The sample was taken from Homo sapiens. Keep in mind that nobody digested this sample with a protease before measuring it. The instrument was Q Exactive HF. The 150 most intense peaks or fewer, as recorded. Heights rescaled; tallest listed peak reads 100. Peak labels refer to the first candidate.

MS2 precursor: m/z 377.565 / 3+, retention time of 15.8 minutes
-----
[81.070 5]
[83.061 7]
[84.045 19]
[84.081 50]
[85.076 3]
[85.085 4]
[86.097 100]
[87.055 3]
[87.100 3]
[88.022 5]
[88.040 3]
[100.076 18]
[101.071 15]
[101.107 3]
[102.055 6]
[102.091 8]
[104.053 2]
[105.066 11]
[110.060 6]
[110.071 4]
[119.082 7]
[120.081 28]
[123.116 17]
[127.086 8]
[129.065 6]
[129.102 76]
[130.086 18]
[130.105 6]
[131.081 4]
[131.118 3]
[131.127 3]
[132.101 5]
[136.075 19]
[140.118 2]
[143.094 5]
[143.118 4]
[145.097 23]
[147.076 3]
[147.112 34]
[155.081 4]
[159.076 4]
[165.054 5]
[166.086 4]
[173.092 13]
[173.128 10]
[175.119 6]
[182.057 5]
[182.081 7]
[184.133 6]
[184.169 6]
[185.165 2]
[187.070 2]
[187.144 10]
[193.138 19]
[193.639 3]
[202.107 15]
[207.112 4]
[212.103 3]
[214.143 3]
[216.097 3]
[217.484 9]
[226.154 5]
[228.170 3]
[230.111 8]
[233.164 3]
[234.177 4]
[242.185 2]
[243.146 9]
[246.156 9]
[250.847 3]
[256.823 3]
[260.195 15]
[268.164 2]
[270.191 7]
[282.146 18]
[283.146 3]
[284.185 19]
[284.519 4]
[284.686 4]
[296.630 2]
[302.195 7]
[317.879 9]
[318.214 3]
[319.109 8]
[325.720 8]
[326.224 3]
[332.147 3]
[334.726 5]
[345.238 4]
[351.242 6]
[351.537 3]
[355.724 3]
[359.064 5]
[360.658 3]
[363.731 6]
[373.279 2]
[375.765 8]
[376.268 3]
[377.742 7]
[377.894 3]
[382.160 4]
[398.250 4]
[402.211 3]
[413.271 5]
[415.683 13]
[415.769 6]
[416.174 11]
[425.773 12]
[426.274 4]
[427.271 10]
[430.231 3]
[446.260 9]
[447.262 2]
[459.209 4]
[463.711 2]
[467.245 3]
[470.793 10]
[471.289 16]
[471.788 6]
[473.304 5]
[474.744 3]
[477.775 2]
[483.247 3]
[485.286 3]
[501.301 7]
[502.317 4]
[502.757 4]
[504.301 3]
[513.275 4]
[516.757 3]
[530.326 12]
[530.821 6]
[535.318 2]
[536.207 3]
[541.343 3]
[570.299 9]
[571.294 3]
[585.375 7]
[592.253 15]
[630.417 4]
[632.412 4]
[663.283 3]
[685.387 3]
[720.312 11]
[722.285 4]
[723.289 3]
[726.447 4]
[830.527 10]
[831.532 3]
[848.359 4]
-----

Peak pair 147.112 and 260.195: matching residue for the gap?
They sit 113.083 apart, and that matches leucine or isoleucine (L/I) (residue mass 113.084).

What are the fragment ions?
147.112 is y1, 260.195 is y2, 373.279 is y3, 187.144 is y3++, 502.317 is y4, 630.417 is y5, 830.527 is y7, 415.769 is y7++, 530.326 is y9++, 173.092 is b2, 129.102 is y1-H2O, 130.086 is y1-NH3, 242.185 is y2-H2O, 470.793 is y8-H2O++, 471.289 is y8-NH3++, 155.081 is b2-H2O, 483.247 is b5-H2O, 145.097 is a2, 430.231 is internal TQSL, 84.045 is immonium E-H2O, 84.081 is immonium K-NH3, 86.097 is immonium L/I, 101.071 is immonium Q, 101.107 is immonium K, 102.055 is immonium E, 85.085 is immonium K-NH3 13C, 87.100 is immonium L/I 13C, 130.105 is y1-H2O 13C, 471.788 is y8-NH3++ 13C, 831.532 is y7 13C

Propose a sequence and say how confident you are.
1. ATQSLKEILK [0.99]

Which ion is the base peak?
You are looking at immonium L/I at m/z 86.097, which corresponds to the immonium ion of leucine or isoleucine.

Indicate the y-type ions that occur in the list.
y1, y2, y3, y4, y5, y7 and y9.

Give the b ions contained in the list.
b2.